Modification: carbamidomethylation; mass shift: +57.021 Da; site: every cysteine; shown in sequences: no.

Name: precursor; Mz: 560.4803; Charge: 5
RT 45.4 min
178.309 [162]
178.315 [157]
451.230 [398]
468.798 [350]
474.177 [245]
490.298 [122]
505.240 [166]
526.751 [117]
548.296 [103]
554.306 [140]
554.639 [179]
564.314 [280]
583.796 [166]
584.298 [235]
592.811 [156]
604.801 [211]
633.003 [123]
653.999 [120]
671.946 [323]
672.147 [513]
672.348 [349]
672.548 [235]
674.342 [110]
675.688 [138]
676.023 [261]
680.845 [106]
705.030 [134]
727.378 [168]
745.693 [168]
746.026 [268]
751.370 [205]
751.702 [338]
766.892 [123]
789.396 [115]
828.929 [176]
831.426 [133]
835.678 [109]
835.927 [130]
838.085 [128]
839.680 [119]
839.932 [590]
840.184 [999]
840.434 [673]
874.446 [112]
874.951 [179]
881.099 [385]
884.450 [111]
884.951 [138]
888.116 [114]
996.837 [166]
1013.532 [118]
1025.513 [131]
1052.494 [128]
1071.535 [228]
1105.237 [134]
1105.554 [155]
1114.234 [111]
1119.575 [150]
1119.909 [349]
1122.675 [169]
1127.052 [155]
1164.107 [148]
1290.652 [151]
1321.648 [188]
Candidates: {"M[Oxidation]GDHLTNLHRLGGPEAGLGEYLFER": "confident"}
Molecular formula: C122H188N36O38S | Matched intensity: 28% | Bonds covered: 11 of 24 | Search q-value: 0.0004 | Protein's organism: Homo sapiens | Order taken from the database: G2-H4, L5-H9, L11-P14, E15-G19
Annotation:
178.309 [162] ?
178.315 [157] ?
451.230 [398] y3
468.798 [350] ?
474.177 [245] c4
490.298 [122] ?
505.240 [166] ?
526.751 [117] c9(2+)
548.296 [103] z4
554.306 [140] ?
554.639 [179] ?
564.314 [280] y4
583.796 [166] ?
584.298 [235] ?
592.811 [156] ?
604.801 [211] c10(2+)
633.003 [123] ?
653.999 [120] c19(3+)
671.946 [323] ?
672.147 [513] ?
672.348 [349] ?
672.548 [235] ?
674.342 [110] ?
675.688 [138] ?
676.023 [261] ?
680.845 [106] ?
705.030 [134] ?
727.378 [168] y5
745.693 [168] b21(3+)
746.026 [268] b21(3+) iso1
751.370 [205] c21(3+)
751.702 [338] c21(3+) iso1
766.892 [123] c14(2+)
789.396 [115] ?
828.929 [176] ?
831.426 [133] ?
835.678 [109] ?
835.927 [130] ?
838.085 [128] c23(3+)
839.680 [119] ?
839.932 [590] ?
840.184 [999] ?
840.434 [673] ?
874.446 [112] z16(2+)
874.951 [179] z16(2+) iso1
881.099 [385] c24(3+)
884.450 [111] y24(3+)
884.951 [138] ?
888.116 [114] ?
996.837 [166] ?
1013.532 [118] ?
1025.513 [131] ?
1052.494 [128] c9
1071.535 [228] ?
1105.237 [134] ?
1105.554 [155] ?
1114.234 [111] ?
1119.575 [150] ?
1119.909 [349] ?
1122.675 [169] ?
1127.052 [155] ?
1164.107 [148] ?
1290.652 [151] ?
1321.648 [188] ?

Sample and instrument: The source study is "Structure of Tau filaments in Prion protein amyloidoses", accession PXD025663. The origin of the sample is Homo sapiens. The sample: material: frontal cortex; clinical group: Alzheimer disease; extract: sarkosyl-insoluble Tau fraction. Digested with trypsin. Precursors were fragmented using EThcD; instrument: Orbitrap Fusion Lumos.